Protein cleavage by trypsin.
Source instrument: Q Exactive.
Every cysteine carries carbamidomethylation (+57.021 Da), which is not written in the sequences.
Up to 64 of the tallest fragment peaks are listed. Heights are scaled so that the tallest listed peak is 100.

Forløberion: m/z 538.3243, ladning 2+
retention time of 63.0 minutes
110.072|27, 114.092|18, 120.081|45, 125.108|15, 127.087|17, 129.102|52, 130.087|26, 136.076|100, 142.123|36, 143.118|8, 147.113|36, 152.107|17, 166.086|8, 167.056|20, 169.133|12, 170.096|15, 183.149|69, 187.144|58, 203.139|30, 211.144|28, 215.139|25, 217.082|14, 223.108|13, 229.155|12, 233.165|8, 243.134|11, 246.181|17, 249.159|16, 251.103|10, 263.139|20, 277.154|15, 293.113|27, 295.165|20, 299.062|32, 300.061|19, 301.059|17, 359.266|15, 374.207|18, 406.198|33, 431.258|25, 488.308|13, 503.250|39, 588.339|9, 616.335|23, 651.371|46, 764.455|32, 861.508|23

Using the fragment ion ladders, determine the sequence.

Converting the precursor at m/z 538.3243 (2+) to neutral mass gives 1074.634 Da.

From a start of water plus a proton (19.018), the y ions read from the C-terminal end:
y1 147.113: +128.095 = K
y2 246.181: +99.068 = V
y3 359.266: +113.085 = L/I
y4 488.308: +129.042 = E
y5 651.371: +163.063 = Y
y6 764.455: +113.084 = L/I
y7 861.508: +97.053 = P
End of the y ladder to MH+: 214.13 = a gap consistent with L/I + T

Series: b; read from: N-terminus; start: a proton (1.007):
b2 215.139: +214.132 = a gap consistent with L/I + T
b? 588.339: +373.200 = an open gap

The steps fix <gap 214.132>PLYELVK, where a mass stands for residues that they leave open. L = Leu or Ile.

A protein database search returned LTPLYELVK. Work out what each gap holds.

214.132 Da is LT, whose residues add up to 214.132.
The whole peptide comes to 1074.632 Da, against 1074.634 measured.

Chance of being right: 99%
Labelled peaks: 136.076 -> immonium Y | 187.144 -> a2 | 129.102 -> y1-H2O | 651.371 -> y5 | 503.250 -> internal PLYE | 147.113 -> y1 | 406.198 -> internal LYE | 764.455 -> y6 | 130.087 -> y1-NH3 | 431.258 -> y7++ | 215.139 -> b2 | 616.335 -> internal PLYEL | 861.508 -> y7 | 374.207 -> internal PLY | 246.181 -> y2 | 359.266 -> y3 | 488.308 -> y4 | 229.155 -> y2-NH3 | 588.339 -> b5